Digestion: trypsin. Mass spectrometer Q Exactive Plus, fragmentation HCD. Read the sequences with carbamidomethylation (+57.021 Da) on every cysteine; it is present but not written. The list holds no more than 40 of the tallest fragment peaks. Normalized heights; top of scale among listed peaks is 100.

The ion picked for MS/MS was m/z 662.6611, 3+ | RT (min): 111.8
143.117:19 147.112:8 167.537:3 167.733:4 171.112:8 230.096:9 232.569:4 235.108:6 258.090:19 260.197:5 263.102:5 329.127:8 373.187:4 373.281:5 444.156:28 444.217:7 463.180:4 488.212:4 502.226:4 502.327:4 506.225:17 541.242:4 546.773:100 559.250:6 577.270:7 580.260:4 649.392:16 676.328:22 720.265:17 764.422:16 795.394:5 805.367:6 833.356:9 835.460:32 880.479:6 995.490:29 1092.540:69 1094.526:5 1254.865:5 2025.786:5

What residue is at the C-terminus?
K (lysine).

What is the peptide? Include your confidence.
1. VAFGSVDFAPCADFELLK [98%]

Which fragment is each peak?
143.117: a2, 147.112: y1, 171.112: b2, 230.096: internal-PC-CO, 235.108: internal-DF-CO, 258.090: internal-PC, 260.197: y2, 263.102: internal-DF, 329.127: internal-APC, 373.281: y3, 444.156: internal-PCAD, 444.217: b5-H2O, 463.180: internal-ADFE, 502.327: y4, 546.773: y9++, 649.392: y5, 676.328: b7, 720.265: internal-PCADFE, 764.422: y6, 835.460: y7, 995.490: y8, 1092.540: y9

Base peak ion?
The peak at m/z 546.773 is y9++: the last 9 residues (PCADFELLK), charge 2+.